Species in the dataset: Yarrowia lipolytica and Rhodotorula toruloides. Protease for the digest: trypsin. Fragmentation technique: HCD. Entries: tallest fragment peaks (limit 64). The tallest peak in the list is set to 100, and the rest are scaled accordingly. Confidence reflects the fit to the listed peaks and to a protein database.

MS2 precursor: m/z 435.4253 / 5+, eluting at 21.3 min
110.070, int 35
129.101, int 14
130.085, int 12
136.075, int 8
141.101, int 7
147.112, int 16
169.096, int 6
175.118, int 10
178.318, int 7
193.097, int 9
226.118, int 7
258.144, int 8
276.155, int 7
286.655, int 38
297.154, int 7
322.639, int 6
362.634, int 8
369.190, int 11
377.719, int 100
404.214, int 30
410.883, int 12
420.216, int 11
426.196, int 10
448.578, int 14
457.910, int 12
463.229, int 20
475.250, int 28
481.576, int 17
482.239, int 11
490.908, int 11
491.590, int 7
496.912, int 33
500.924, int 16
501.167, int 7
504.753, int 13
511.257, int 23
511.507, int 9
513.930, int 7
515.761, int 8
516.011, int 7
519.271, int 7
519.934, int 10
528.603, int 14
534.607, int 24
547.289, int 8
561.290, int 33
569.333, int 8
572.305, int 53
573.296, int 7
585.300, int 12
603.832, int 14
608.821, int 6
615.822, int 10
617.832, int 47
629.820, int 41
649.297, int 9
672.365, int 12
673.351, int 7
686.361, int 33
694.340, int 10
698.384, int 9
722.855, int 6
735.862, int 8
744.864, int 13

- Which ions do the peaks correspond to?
  * 110.070 = immonium H
* 129.101 = y1-H2O
* 130.085 = y1-NH3
* 147.112 = y1
* 226.118 = internal PAG
* 258.144 = y2-H2O
* 276.155 = y2
* 286.655 = y6^2+
* 297.154 = internal PAGA
* 369.190 = internal PDR
* 404.214 = y4
* 426.196 = internal PAGAE
* 457.910 = b12^3+
* 475.250 = y5
* 500.924 = b13^3+
* 534.607 = b14^3+
* 572.305 = y6
* 608.821 = b11-H2O^2+
* 617.832 = b11^2+
* 673.351 = y7
* 686.361 = b12^2+
* 698.384 = b6

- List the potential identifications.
  ILRGEEPDRPAHETPAGAEK
Estimated probability: 0.99

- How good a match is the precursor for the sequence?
  Calc. m/z 435.4257, error -1.0 ppm.

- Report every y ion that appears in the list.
  y1, y2, y4, y5, y6 and y7.